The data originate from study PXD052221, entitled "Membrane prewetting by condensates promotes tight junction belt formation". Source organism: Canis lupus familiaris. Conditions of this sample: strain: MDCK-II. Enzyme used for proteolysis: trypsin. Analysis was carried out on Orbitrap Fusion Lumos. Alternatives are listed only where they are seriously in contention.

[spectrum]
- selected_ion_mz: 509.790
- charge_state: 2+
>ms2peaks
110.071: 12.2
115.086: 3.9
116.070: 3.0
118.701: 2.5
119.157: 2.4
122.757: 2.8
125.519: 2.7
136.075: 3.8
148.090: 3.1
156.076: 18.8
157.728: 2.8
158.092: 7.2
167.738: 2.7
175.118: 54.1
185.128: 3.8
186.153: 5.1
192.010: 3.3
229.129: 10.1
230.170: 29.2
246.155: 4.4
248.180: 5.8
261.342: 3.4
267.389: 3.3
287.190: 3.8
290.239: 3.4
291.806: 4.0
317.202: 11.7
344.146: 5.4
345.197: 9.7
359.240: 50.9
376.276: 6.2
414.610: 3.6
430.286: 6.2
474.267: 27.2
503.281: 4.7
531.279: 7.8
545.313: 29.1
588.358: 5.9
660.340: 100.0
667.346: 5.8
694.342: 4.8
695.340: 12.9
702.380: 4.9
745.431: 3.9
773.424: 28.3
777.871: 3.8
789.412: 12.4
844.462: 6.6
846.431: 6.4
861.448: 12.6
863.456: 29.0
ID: (+229.16)-SLDDLAR
Reliability: high
PTMs: a TMT 6/10/11-plex tag on the N-terminus | Calculated monoisotopic mass: 1017.5658 Da | Share of listed intensity explained: 64% | Cleavages seen: 6 of 6 | Observed mass: 1017.565 Da
Peak assignments:
ion	m/z
y(1)	175.12
y(2)	246.16
y(3)	359.24
y(4)	474.27
y(6)	702.38
b(1)	317.20
b(2)	430.29
b(3)	545.31
b(4)	660.34
b(5)	773.42
b(6)	844.46
y(1)-NH3	158.09
y(2)-NH3	229.13
a(5)	745.43
internal LA	185.13
internal LDD	344.15
tag ion	230.17